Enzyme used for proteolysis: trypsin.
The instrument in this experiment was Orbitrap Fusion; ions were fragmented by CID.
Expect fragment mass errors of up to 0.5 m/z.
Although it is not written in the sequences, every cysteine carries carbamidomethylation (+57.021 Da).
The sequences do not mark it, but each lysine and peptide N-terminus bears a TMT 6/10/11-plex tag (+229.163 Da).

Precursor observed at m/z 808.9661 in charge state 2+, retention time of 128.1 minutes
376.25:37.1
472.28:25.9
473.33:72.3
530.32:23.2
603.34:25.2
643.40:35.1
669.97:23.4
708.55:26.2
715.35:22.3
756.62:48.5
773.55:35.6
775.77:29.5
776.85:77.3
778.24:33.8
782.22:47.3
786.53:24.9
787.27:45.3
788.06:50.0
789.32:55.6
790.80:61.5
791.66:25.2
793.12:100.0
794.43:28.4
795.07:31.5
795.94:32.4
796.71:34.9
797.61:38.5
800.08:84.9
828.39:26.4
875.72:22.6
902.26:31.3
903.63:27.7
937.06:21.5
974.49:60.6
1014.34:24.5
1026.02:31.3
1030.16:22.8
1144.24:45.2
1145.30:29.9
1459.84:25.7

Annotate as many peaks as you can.
376.25 = y1 | 473.33 = y2 | 715.35 = y4 | 828.39 = y5 | 1014.34 = y6 | 472.28 = b2 | 603.34 = b3 | 789.32 = b4 | 902.26 = b5 | 1144.24 = b7 | 800.08 = precursor-H2O(2+)

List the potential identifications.
* LEMWLQNPK, 99%